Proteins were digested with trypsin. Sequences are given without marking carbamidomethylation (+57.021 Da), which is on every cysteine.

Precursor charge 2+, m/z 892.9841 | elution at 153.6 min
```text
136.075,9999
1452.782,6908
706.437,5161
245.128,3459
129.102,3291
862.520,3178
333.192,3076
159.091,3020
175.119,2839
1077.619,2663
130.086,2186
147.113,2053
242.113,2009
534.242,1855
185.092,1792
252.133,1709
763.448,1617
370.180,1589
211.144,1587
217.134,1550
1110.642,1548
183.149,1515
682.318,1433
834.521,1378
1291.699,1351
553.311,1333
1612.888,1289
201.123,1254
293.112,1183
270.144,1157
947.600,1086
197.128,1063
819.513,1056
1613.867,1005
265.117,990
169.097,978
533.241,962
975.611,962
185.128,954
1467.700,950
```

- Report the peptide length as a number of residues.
  Length: 15 residues.

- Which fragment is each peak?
  129.102 (y1-H2O), 130.086 (y1-NH3), 147.113 (y1), 159.091 (imm(W)), 333.192 (y2), 553.311 (b5), 682.318 (y5), 763.448 (b7), 834.521 (a8), 862.520 (b8), 947.600 (a9), 975.611 (b9), 1452.782 (b13)

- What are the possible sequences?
  RPEGIPLVLQSFDWK
ID confidence: 0.99

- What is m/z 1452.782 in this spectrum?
  The ion b13 gives the peak at m/z 1452.782; it corresponds to the first 13 residues (RPEGIPLVLQSFD), charge 1+.

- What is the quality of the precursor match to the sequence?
  The expected m/z is 892.9883, making the error -4.7 ppm.